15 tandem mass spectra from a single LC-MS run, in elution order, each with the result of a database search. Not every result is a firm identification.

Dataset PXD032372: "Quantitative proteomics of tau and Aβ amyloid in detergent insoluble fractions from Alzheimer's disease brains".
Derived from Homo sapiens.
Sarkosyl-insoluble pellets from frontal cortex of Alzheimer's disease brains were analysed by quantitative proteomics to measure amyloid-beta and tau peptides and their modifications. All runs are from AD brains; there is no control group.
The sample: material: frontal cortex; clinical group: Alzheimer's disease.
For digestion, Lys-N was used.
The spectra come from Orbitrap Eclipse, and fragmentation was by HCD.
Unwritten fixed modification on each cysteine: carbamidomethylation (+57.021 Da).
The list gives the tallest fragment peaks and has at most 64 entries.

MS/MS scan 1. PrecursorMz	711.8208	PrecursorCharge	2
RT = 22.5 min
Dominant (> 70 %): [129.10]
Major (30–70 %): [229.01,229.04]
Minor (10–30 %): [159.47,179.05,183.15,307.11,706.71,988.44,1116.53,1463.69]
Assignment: KVAGDCLDEKQC
Confidence: strong
Cleavages seen: 3 of 11
From protein: Leucine-rich repeat-containing protein 59 (LRRC59, Q96AG4)
Protein's organism: Homo sapiens
Measured neutral mass: 1421.627 Da
Marked peaks: y1 179.05, y2 307.11, b9 988.44, b10 1116.53

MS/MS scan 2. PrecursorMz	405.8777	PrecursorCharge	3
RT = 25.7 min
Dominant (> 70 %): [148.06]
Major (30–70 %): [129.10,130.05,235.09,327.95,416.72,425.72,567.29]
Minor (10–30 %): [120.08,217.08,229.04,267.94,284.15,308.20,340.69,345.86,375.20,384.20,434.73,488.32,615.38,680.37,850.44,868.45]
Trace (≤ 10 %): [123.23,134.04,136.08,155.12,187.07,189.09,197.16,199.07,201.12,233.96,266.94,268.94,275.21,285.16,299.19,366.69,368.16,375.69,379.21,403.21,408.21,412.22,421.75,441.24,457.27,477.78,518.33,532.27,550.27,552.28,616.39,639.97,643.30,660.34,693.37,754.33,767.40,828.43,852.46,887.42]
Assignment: KATEHLSTLSE
Confidence: very strong
Cleavages seen: 6 of 10
From protein: Apolipoprotein A-I (APOA1, P02647)
Protein's organism: Homo sapiens
Measured neutral mass: 1214.611 Da
Marked peaks: y1-H2O 130.05, y1 148.06, int(ST) 189.09, int(LS) 201.12, y2-H2O 217.08, y2 235.09, b5++ 284.15, b6++ 340.69, int(TEH) 368.16, b7-H2O++ 375.20, b7-NH3++ 375.69, b7++ 384.20, b4-H2O 412.22, b8-H2O++ 425.72, b8++ 434.73, b5-NH3 550.27, b5 567.29, b6 680.37, b7 767.40, b8-H2O 850.44, b8 868.45

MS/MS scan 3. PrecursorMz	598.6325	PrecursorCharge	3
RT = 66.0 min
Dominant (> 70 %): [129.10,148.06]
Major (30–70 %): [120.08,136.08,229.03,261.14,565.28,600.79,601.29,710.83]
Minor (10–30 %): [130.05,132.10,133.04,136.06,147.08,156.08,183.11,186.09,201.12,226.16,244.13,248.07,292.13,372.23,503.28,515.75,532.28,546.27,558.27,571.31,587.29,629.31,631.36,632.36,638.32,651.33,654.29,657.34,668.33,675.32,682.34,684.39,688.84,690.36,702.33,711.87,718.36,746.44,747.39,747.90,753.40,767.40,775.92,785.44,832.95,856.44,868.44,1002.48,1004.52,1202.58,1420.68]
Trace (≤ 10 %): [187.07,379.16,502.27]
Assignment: KDERCQQLAAYGILE
Confidence: very strong
Cleavages seen: 7 of 14
From protein: COP9 signalosome complex subunit 4 (COPS4, Q9BT78)
Protein's organism: Homo sapiens
Measured neutral mass: 1792.876 Da
Marked peaks: y1-H2O 130.05, immonium C(cam) 133.04, immonium Y 136.08, y1 148.06, b2 244.13, y2 261.14, int(AYG) 292.13, b9++ 565.28, b10++ 600.79, b10++ iso1 601.29, b11++ 682.34, b12-NH3++ 702.33, b12++ 710.83, b12 1420.68

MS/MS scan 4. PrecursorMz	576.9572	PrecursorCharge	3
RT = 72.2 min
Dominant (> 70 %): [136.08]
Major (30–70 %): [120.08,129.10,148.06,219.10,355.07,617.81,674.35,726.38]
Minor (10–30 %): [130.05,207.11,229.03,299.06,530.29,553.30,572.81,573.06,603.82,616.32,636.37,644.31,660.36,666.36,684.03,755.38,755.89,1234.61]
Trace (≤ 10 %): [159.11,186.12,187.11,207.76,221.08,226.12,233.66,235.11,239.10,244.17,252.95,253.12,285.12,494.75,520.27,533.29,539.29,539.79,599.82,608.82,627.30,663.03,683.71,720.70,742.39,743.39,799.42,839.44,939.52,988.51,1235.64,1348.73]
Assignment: KRFGFPEGSVELYAE
Confidence: strong
Cleavages seen: 6 of 14
From protein: Small ribosomal subunit protein uS3 (RPS3, P23396)
Protein's organism: Homo sapiens
Measured neutral mass: 1727.850 Da
Marked peaks: immonium F 120.08, y1-H2O 130.05, immonium Y 136.08, y1 148.06, int(SV-CO) 159.11, int(SV) 187.11, int(YA-CO) 207.11, y2 219.10, int(YA) 235.11, b9-H2O++ 494.75, b10++ 553.30, b11-H2O++ 608.82, b11++ 617.81, b5 636.37, b12++ 674.35, b13++ 755.89, b11 1234.61

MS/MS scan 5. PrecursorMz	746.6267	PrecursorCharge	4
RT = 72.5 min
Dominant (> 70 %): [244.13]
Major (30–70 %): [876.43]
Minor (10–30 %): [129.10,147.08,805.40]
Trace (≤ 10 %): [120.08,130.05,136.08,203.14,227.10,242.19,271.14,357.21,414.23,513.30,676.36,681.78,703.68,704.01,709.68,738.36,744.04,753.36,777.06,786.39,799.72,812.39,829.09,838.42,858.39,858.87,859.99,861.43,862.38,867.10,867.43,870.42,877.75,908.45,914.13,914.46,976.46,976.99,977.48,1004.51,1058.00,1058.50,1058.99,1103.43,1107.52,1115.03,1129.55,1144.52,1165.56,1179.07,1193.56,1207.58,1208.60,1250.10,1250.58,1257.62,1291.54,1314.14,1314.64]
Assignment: KLGDVYVNDAFGTAHRAHSSMVGVNLPQ
Confidence: very strong
Cleavages seen: 15 of 27
From protein: Phosphoglycerate kinase 1 (PGK1, P00558)
Protein's organism: Homo sapiens
Measured neutral mass: 2982.478 Da
Marked peaks: immonium F 120.08, y1-NH3 130.05, immonium Y 136.08, y1 147.08, y2-NH3 227.10, b2 242.19, y2 244.13, int(GVN) 271.14, y3 357.21, b4 414.23, b5 513.30, b6 676.36, b20+++ 709.68, b21+++ 753.36, b22+++ 786.39, b23+++ 805.40, b24+++ 838.42, b25+++ 876.43, b17++ 908.45, b26+++ 914.13, b26+++ iso1 914.46, b18++ 976.99, b18++ iso1 977.48, b9 1004.51, b10-NH3 1058.50, b21++ 1129.55, b22++ 1179.07, b23++ 1207.58, b25++ 1314.14, b25++ iso1 1314.64

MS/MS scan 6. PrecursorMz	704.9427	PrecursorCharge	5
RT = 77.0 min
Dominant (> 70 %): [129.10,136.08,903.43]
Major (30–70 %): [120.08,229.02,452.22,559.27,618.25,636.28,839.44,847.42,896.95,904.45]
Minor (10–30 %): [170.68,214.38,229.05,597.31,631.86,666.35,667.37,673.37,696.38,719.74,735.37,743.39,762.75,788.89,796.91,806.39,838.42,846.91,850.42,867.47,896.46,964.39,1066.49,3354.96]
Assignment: KCDVDIRKDLYANTVLSGGTTM(ox)YPGIADRM(ox)Q
Confidence: weak
Measured neutral mass: 3519.677 Da
Marked peaks: immonium Y 136.08, y8++ 452.22, b5 618.25, y5 636.28, y7 806.39, b14-NH3++ 838.42, y8-CH4SO 839.44, b14++ 846.91, b15++ 896.46, y8 903.43, y9 1066.49

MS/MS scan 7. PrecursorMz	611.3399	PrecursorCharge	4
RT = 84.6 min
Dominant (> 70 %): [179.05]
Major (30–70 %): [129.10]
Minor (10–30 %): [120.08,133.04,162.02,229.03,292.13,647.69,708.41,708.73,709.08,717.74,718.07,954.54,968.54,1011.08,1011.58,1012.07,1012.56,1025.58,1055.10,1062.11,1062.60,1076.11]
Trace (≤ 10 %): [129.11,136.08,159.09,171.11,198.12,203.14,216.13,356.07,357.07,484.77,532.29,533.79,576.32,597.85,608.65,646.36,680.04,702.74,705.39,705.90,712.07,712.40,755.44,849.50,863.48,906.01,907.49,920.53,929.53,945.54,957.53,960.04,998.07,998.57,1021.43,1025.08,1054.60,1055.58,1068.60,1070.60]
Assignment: KSPNGTIRNILGGTVFREPIIC
Confidence: strong
Cleavages seen: 9 of 21
From protein: Isocitrate dehydrogenase [NADP], mitochondrial (IDH2, P48735)
Protein's organism: Homo sapiens
Measured neutral mass: 2441.330 Da
Marked peaks: immonium F 120.08, immonium R 129.11, immonium C(cam) 133.04, y1 179.05, b2-H2O 198.12, b2 216.13, y2 292.13, b9++ 484.77, int(VFRE) 532.29, b11++ 597.85, b13-NH3++ 646.36, b18+++ 647.69, b19+++ 680.04, b14++ 705.39, b20+++ 717.74, b20+++ iso1 718.07, b21+++ 755.44, y16-H2O++ 920.53, y16++ 929.53, b9 968.54, b20++ 1076.11

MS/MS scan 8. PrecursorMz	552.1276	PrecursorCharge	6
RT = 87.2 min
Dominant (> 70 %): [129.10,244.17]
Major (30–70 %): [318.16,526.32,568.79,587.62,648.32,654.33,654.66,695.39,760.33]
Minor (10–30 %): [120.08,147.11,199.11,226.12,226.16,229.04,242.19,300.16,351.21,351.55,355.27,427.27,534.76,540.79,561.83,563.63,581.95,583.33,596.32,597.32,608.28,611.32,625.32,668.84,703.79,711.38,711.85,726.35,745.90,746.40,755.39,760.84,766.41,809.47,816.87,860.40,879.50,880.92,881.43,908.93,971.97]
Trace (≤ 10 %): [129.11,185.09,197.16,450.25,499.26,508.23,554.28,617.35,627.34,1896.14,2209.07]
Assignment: KIIFEDDRCLAFHDISPQAPTHFLVIPK
Confidence: strong
Cleavages seen: 11 of 27
From protein: Adenosine 5'-monophosphoramidase HINT1 (HINT1, P49773)
Protein's organism: Homo sapiens
Measured neutral mass: 3306.722 Da
Marked peaks: immonium F 120.08, y1-H2O 129.10, immonium R 129.11, y1 147.11, y2-H2O 226.16, b2 242.19, y2 244.17, y9+++ 351.21, b3 355.27, y7++ 427.27, y9++ 526.32, y10++ 561.83, b14+++ 587.62, int(PTHFL) 596.32, y11-NH3++ 617.35, b15+++ 625.32, b16+++ 654.33, int(PTHFLV) 695.39, b6 746.40, b14++ 880.92, b14++ iso1 881.43, b16-H2O++ 971.97

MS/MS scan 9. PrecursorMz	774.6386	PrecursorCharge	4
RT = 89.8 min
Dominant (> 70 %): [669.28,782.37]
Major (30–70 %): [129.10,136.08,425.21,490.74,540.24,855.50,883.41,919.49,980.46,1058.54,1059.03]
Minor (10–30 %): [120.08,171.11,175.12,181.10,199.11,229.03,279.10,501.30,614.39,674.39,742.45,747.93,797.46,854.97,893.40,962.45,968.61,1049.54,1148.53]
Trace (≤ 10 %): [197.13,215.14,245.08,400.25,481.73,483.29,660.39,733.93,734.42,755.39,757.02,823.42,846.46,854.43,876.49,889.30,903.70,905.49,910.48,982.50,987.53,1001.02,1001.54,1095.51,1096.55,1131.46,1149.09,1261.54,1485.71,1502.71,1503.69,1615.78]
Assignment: KSALTIQLIQNHFVDEYDPTIEDSYR
Confidence: very strong
Cleavages seen: 18 of 25
Measured neutral mass: 3094.525 Da
Marked peaks: immonium F 120.08, immonium Y 136.08, y1 175.12, int(LT-H2O) 197.13, b2-NH3 199.11, int(LT) 215.14, int(DE) 245.08, int(YD) 279.10, b4 400.25, y3 425.21, y8-H2O++ 481.73, b5-H2O 483.29, y8++ 490.74, b5 501.30, y4 540.24, b6 614.39, y5 669.28, b12++ 674.39, b7 742.45, b13++ 747.93, y6 782.37, b14++ 797.46, b15-NH3++ 846.46, b15++ 854.97, y7 883.41, b16-H2O++ 910.48, b16++ 919.49, y8-H2O 962.45, b9 968.61, y8 980.46, b17++ 1001.02, b18-H2O++ 1049.54, b18++ 1058.54

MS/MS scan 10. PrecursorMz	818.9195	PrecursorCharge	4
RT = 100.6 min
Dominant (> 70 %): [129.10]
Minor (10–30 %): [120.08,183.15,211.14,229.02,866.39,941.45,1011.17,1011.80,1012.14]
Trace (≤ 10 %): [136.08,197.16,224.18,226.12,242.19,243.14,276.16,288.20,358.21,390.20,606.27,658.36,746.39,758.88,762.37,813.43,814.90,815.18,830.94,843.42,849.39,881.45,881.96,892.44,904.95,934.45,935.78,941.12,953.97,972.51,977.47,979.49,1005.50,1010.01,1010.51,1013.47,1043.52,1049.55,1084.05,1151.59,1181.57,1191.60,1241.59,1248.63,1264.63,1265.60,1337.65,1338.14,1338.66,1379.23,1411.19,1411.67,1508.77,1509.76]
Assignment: KLPIFFFGTHETAFLGPKDIFPYSENKE
Confidence: strong
Cleavages seen: 10 of 27
From protein: PC4 and SFRS1-interacting protein (PSIP1, O75475)
Protein's organism: Homo sapiens
Measured neutral mass: 3271.649 Da
Marked peaks: immonium F 120.08, immonium Y 136.08, b2-H2O 224.18, b2 242.19, y2 276.16, int(PIF) 358.21, y3 390.20, y5 606.27, y13++ 762.37, y7 866.39, y15++ 892.44, y24+++ 941.12, y24+++ iso1 941.45, y26+++ 1011.17, y8 1013.47, y21-H2O++ 1181.57, y23++ 1337.65, y24++ 1411.19

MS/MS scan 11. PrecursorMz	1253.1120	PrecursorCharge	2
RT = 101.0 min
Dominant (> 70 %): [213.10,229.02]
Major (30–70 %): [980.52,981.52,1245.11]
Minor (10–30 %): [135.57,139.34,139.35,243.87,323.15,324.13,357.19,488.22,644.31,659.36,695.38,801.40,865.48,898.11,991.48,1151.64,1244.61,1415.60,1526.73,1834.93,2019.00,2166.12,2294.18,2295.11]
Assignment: (ac)-SARGPAIGIDLGTTYSCVGVFQHG
Confidence: strong
Cleavages seen: 7 of 23
From protein: Heat shock-related 70 kDa protein 2 (HSPA2, P54652)
Protein's organism: Homo sapiens
Measured neutral mass: 2504.209 Da
Marked peaks: y2 213.10, y3-H2O 323.15, y3-NH3 324.13, b3 357.19, y4 488.22, y6 644.31, b7 695.38, b9 865.48, b10 980.52, b10 iso1 981.52, prec-NH3++ 1244.61, prec-NH3++ iso1 1245.11

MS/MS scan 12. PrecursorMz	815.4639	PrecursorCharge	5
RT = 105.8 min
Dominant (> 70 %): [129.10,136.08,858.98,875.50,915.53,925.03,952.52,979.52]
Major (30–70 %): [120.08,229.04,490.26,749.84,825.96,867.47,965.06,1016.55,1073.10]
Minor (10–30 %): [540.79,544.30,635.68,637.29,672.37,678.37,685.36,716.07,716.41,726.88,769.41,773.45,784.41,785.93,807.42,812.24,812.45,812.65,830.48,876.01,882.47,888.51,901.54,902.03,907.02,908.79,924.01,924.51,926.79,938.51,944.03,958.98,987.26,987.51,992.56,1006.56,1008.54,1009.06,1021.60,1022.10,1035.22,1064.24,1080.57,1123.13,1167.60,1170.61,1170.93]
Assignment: KVVKDTTRYQVLLDGLVLQGLYQLLEPRMIVRCR
Confidence: strong
Cleavages seen: 11 of 33
From protein: V-type proton ATPase subunit E 1 (ATP6V1E1, P36543)
Protein's organism: Homo sapiens
Measured neutral mass: 4072.283 Da
Marked peaks: immonium Y 136.08, y8++ 544.30, b12++ 716.41, y12++ 785.93, b14++ 830.48, b15++ 858.98, y13++ 867.47, b16-NH3++ 907.02, b16++ 915.53, y14++ 924.01, y14++ iso1 924.51, y15++ 952.52, b17++ 965.06, y16++ 1016.55, b18++ 1021.60, b18++ iso1 1022.10, y17++ 1073.10

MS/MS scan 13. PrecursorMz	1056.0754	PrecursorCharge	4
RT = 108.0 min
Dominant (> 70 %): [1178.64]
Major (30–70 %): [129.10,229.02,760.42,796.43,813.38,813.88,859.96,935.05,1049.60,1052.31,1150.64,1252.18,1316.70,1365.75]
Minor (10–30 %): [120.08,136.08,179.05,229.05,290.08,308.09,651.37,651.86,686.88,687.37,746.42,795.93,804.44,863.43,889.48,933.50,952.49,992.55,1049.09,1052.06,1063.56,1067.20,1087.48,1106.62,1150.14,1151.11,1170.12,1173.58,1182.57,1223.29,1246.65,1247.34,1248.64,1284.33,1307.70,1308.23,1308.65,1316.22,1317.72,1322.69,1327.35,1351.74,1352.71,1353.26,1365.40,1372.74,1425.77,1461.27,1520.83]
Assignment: KLELAQYREVAAFAQFGSDLDAATQQLLSRGVRLTELL
Confidence: strong
Cleavages seen: 13 of 37
From protein: ATP synthase F(1) complex subunit alpha, mitochondrial (ATP5F1A, P25705)
Protein's organism: Homo sapiens
Measured neutral mass: 4220.272 Da
Marked peaks: immonium F 120.08, immonium Y 136.08, b11++ 651.37, b11++ iso1 651.86, b12++ 686.88, b13++ 760.42, b14++ 795.93, b14++ iso1 796.43, b15++ 859.96, b16++ 933.50, y17++ 935.05, y18++ 992.55, y19++ 1049.09, y20++ 1106.62, y21++ 1150.14, y21++ iso1 1150.64, y22-NH3++ 1170.12, y22++ 1178.64, y34+++ 1246.65, y23++ 1252.18, y24-NH3++ 1307.70, y24++ 1316.22, y36+++ 1327.35, y25++ 1351.74, b12 1372.74

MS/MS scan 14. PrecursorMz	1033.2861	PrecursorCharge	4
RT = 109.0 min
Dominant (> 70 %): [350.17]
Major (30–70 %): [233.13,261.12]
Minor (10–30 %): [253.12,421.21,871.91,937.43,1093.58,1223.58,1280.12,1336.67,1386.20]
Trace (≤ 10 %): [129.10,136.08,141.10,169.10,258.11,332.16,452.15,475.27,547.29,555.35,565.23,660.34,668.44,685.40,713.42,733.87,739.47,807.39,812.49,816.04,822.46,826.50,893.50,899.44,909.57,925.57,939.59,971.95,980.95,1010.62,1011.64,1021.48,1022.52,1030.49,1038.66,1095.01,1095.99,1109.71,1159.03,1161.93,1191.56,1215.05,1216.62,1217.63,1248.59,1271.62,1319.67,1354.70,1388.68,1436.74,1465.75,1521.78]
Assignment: KQFAPIHAEAPEFM(ox)EMSVEQEILVTGIKVVDLLAPYA
Confidence: very strong
Cleavages seen: 18 of 36
From protein: ATP synthase F(1) complex subunit beta, mitochondrial (ATP5F1B, P06576)
Protein's organism: Homo sapiens
Measured neutral mass: 4129.115 Da
Marked peaks: immonium Y 136.08, int(AP-CO) 141.10, int(AP) 169.10, int(PY-CO) 233.13, y2 253.12, int(EQ) 258.11, int(PY) 261.12, y3-H2O 332.16, y3 350.17, y4 421.21, b4 475.27, b10++ 547.29, b12++ 660.34, b6 685.40, b13++ 733.87, b14++ 807.39, b21+++ 816.04, b7 822.46, b15++ 871.91, b8 893.50, b16++ 937.43, b17-H2O++ 971.95, b17++ 980.95, b18-H2O++ 1021.48, b18++ 1030.49, b10 1093.58, b19++ 1095.01, b20++ 1159.03, b12 1319.67

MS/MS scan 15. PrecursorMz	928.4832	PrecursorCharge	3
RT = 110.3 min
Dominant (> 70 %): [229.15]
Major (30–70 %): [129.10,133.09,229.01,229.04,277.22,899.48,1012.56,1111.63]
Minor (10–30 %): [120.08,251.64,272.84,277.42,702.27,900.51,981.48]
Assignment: KNLSDLIDLVPSLCEDLLSSVDQPL
Confidence: weak
Measured neutral mass: 2782.428 Da
Marked peaks: y2 229.15, b8 899.48, b9 1012.56, b10 1111.63